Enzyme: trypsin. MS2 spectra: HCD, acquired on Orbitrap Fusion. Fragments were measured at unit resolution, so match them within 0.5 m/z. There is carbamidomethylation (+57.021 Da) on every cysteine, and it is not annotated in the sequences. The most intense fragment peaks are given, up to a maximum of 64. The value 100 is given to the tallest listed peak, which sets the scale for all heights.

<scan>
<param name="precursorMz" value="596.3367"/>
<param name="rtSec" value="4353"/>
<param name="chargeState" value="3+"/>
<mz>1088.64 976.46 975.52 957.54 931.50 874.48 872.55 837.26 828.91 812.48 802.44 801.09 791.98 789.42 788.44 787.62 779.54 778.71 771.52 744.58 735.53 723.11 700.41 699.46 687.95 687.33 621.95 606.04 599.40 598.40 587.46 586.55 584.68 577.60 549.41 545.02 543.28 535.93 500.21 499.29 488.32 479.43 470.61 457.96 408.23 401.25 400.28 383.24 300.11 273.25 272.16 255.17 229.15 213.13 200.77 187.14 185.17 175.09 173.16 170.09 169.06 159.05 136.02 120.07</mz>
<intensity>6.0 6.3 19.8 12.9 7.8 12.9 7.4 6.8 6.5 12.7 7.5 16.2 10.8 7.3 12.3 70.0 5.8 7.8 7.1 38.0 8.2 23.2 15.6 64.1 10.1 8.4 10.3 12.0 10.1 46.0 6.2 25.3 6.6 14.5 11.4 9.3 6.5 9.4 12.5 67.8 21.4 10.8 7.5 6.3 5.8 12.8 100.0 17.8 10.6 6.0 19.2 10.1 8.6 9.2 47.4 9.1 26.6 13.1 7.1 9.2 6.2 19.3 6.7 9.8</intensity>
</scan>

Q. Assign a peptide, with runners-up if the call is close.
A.
1) WLSRPAYTLTVVPGAR | 0.99

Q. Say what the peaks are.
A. 136.02 -> imm(Y); 159.05 -> imm(W); 175.09 -> y(1); 200.77 -> y(4)²⁺; 229.15 -> y(2)-NH3; 272.16 -> a(2) or b(4)²⁺; 300.11 -> b(2); 383.24 -> y(4)-NH3; 400.28 -> y(4); 401.25 -> y(4) M+1; 479.43 -> b(8)-H2O²⁺; 488.32 -> b(8)²⁺; 499.29 -> y(5); 500.21 -> y(5) M+1; 535.93 -> b(9)-H2O²⁺; 543.28 -> b(4); 545.02 -> b(9)²⁺; 586.55 -> b(10)-H2O²⁺; 598.40 -> y(6); 599.40 -> y(6) M+1; 699.46 -> y(7); 700.41 -> y(7) M+1; 735.53 -> y(14)-H2O²⁺; 744.58 -> y(14)²⁺; 771.52 -> b(14)²⁺; 791.98 -> y(15)-H2O²⁺; 801.09 -> y(15)²⁺; 812.48 -> y(8); 874.48 -> b(7); 957.54 -> b(8)-H2O; 975.52 -> b(8); 976.46 -> b(8) M+1; 1088.64 -> b(9)

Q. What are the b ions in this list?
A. b2, b4, b7, b8, b9 and b14.